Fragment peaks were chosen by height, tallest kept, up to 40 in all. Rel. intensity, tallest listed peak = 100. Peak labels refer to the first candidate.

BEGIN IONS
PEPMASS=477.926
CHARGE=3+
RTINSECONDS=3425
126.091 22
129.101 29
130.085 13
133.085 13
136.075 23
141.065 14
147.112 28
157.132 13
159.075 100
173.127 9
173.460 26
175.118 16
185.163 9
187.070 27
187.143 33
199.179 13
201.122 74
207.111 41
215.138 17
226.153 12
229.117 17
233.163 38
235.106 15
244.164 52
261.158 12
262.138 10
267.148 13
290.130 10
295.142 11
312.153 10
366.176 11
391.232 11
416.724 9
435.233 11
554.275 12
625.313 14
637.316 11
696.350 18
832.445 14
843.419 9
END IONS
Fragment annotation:
129.101 y1-18
130.085 y1-17
147.112 y1
159.075 a2
187.070 b2
226.153 y2-18
244.164 y2
391.232 y3
Best candidate: DASFTGVHILFPK
Estimated confidence: 0.65
Neutral mass: 1430.756 Da

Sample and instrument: Conditions of this sample: organism: mouse gut microbiome with Escherichia coli spike-in; material: feces peptides spiked with E. coli peptides; treatment: 13C-labeled E. coli peptide spike-in; dose: 50 atom% 13C. Cleaved with trypsin. MS2 spectra: HCD, acquired on Orbitrap Fusion.